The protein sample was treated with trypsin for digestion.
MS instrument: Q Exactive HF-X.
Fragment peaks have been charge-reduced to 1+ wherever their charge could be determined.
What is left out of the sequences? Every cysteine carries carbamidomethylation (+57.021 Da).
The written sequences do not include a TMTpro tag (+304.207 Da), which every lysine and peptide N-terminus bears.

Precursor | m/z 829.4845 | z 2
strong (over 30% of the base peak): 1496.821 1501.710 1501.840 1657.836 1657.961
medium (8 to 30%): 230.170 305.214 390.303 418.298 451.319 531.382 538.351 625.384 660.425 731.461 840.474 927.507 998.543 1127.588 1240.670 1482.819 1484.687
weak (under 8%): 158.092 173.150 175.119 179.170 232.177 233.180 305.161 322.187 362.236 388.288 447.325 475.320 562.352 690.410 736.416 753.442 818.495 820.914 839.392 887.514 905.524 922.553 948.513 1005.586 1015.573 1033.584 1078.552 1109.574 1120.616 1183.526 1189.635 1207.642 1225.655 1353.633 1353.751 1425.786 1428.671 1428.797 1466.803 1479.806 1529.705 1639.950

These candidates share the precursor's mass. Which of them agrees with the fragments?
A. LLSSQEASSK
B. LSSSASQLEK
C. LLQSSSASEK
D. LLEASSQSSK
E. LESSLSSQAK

The answer is D.

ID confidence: confident
Identified fragments: y1 (451.319), y2 (538.351), y3 (625.384), y4 (753.442), y5 (840.474), y6 (927.507), y7 (998.543), y8 (1127.588), y9 (1240.670), b1 (418.298), b2 (531.382), b3 (660.425), b4 (731.461), b5 (818.495), b6 (905.524), b7 (1033.584), b8 (1120.616), b9 (1207.642), y4-NH3 (736.416), y8-H2O (1109.574), b6-H2O (887.514), b7-H2O (1015.573), b9-H2O (1189.635), a1 (390.303), a7 (1005.586), parent (1657.961), whole tag (305.214)